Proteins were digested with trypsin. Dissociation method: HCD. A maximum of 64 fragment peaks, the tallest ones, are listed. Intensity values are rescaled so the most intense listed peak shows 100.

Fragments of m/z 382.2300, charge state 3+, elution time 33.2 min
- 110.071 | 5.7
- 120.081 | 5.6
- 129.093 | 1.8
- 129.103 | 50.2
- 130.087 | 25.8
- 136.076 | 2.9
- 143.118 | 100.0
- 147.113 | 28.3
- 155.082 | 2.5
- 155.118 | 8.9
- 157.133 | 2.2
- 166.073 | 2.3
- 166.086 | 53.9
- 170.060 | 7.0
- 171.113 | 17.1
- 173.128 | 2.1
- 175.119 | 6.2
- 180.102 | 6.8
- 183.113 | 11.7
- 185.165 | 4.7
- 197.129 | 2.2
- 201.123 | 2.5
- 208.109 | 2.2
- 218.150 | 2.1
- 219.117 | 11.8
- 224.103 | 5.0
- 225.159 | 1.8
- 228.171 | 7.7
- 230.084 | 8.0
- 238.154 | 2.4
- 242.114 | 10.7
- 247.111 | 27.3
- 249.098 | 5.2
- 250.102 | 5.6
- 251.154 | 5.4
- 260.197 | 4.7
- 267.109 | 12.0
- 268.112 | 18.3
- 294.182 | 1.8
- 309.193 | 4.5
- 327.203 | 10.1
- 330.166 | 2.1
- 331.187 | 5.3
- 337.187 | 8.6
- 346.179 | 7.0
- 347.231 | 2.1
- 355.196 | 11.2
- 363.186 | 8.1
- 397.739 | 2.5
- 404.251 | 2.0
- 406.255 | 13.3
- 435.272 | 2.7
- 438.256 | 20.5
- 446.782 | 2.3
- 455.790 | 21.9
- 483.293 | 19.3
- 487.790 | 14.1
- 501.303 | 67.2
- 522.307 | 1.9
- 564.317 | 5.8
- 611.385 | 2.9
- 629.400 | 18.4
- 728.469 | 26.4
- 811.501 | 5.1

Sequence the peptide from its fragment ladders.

A neutral mass of 1143.668 Da follows from the precursor at m/z 382.2300 with charge 3+.

y series, reading in from the C-terminus, initial value water plus a proton (19.018):
y1 147.113: +128.095 = K
y2 260.197: +113.084 = L/I
y3 347.231: +87.034 = S
y4 404.251: +57.020 = G
y5 501.303: +97.052 = P
y6 629.400: +128.097 = K
y7 728.469: +99.069 = V
From the final y ion to the whole peptide (MH+): 416.21 = a gap, not read here

From these steps alone: [gap 416.21]VKPGSLK. L is written for L/I.

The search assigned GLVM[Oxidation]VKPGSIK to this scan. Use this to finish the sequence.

The gap of 416.21 is GLVM[Oxidation], calculated 416.209.
Calculated mass 1143.669 Da; observed 1143.668 Da.

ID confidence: 99%
What each peak is: 129.103 y1-H2O, 130.087 y1-NH3, 143.118 a2, 147.113 y1, 155.082 PG internal, 171.113 b2, 173.128 SI-CO internal, 183.113 SI-H2O internal, 201.123 SI internal, 219.117 VM[Oxidation]-CO internal, 224.103 PGS-H2O internal, 228.171 VK internal, 242.114 PGS internal, 247.111 VM[Oxidation] internal, 251.154 y5 2+, 260.197 y2, 346.179 VM[Oxidation]V internal, 347.231 y3, 355.196 PGSI internal, 404.251 y4, 406.255 y8-CH4SO 2+, 438.256 y8 2+, 455.790 y9-CH4SO 2+, 483.293 y5-H2O, 487.790 y9 2+, 501.303 y5, 611.385 y6-H2O, 629.400 y6, 728.469 y7, 811.501 y8-CH4SO